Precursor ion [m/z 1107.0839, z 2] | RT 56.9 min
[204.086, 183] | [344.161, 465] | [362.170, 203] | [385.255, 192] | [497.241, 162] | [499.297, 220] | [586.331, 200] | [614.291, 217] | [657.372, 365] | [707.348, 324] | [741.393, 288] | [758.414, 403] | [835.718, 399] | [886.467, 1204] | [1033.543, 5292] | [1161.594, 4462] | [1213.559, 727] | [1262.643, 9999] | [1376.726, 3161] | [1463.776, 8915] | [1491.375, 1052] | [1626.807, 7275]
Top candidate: ILPTYYSLTQFQTASNPLR (0.99)
Mods: none; Chemical formula: C102H157N25O30; Precursor mass error: +0.2 ppm; Bonds covered: 9 of 18; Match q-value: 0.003
Fragment ions:
344.161	int PTY-H2O
362.170	int PTY
385.255	y3
499.297	y4
586.331	y5
657.372	y6
741.393	y7-NH3
758.414	y7
886.467	y8
1033.543	y9
1161.594	y10
1262.643	y11

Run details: Cleavage enzyme: trypsin. Spectra were acquired on Q Exactive.